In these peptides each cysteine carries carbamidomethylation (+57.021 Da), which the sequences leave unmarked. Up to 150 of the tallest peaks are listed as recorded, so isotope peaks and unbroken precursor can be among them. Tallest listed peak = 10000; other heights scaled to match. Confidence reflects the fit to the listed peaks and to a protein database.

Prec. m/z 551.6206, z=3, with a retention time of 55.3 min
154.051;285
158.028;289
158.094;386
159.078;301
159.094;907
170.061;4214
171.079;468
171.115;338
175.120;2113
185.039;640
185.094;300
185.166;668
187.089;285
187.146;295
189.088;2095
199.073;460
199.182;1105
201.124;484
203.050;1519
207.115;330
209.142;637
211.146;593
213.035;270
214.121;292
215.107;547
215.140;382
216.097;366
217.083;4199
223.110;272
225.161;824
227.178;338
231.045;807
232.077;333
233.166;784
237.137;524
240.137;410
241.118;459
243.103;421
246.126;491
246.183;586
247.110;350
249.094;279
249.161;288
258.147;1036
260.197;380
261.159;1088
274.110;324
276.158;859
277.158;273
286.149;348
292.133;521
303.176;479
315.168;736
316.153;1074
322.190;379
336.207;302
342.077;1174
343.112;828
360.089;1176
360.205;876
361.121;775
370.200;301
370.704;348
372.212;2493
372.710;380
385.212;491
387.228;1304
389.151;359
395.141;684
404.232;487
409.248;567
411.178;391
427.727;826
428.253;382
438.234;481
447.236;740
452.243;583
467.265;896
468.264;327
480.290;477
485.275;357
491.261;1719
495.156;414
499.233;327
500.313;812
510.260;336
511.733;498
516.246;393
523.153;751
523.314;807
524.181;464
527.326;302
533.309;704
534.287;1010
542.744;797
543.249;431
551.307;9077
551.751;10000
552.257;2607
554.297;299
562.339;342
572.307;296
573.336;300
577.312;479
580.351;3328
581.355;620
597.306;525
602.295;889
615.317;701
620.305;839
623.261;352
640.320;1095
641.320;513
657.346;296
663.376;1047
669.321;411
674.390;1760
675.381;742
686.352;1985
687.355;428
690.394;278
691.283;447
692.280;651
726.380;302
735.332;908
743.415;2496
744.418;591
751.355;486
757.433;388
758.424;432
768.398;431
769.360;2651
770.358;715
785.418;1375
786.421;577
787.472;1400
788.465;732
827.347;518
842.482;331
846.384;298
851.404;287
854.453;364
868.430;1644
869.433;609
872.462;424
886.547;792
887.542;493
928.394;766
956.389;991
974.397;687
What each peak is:
y2 246.183
y3 409.248
y4 480.290
y5 640.320
y6 769.360
y7 868.430
b2 171.115
b5 485.275
b6 572.307
b7 686.352
b8 785.418
y6-H2O 751.355
y7-NH3 851.404
b5-H2O 467.265
b6-H2O 554.297
b7-NH3 669.321
b8-NH3 768.398
b5-H2O 13C 468.264
y5 13C 641.320
b7 13C 687.355
y6 13C 770.358
b8 13C 786.421
y7 13C 869.433
Suggested sequence: GLKGESNVVECAYVK, 0.90
Modifications: only the fixed ones
Error: +9.7 ppm
Source protein: Malate dehydrogenase (A0A8R2AS55)
Position in protein: 270-284
Organism: Bombyx mori
Precursor neutral mass: 1651.840 Da
Order not shown by the fragments: G1-L2, K3-E5, V14-K15

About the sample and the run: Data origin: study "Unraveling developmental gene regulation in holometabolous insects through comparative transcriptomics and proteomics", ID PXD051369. Species sampled: Bombyx mori. Cleavage enzyme: trypsin. The measurements used Orbitrap Exploris 480 as the mass spectrometer and HCD for fragmentation.